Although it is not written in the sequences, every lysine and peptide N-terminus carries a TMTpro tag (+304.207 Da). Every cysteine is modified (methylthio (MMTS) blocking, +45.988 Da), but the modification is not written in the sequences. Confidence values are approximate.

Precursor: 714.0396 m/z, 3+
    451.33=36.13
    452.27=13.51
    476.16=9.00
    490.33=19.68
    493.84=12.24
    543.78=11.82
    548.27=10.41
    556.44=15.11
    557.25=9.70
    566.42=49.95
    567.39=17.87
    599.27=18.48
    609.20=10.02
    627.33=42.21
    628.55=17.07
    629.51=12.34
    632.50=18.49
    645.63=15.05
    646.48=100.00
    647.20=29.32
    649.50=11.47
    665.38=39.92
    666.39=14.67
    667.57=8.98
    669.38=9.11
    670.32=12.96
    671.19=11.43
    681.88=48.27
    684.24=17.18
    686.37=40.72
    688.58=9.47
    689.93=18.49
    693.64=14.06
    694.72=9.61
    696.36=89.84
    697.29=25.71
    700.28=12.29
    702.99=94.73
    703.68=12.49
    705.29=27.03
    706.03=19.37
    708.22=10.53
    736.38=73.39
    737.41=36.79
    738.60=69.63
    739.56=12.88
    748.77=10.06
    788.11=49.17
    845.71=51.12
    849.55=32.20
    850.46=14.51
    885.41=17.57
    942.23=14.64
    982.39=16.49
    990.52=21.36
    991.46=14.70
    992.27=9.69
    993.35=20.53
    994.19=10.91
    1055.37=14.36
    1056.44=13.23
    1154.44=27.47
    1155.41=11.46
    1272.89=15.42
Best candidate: CSDNDGIVHIAVDK, very high, 99%
Elemental formula: C78[13C]14H152N20[15N]4O29S2
Error: +0.9 ppm
Explained intensity: 53%
Protein: Inner nuclear membrane protein Man1 (LEMD3, Q9Y2U8)
Location: 814-827
Neutral mass: 2139.097 Da
Order taken from the database: C1-N4, G6-I7
Ion assignments: y1 = 451.33, y2 = 566.42, y3 = 665.38, y4 = 736.38, y5 = 849.55, y6(2+) = 493.84, y7(2+) = 543.78, y10(2+) = 686.37, b5 = 885.41, b7 = 1055.37, b8 = 1154.44, b9(2+) = 646.48, b10(2+) = 702.99, b11(2+) = 738.60, b12(2+) = 788.11, b13(2+) = 845.71, prec-H2O(3+) = 708.22, y1 13C = 452.27, y2 13C = 567.39, y3 13C = 666.39, y4 13C = 737.41, y5 13C = 850.46, b8 13C = 1155.41

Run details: This sample is of Homo sapiens origin. Recorded for this sample: strain: neuroblastoma cell line expressing inducible ALK-BirA*; material: cells; extract: streptavidin pull-down of biotinylated proteins. Digestion protease: trypsin. Fragmentation: CID; instrument: Orbitrap Fusion Lumos. Low-resolution MS/MS; allow 0.5 m/z on fragment masses.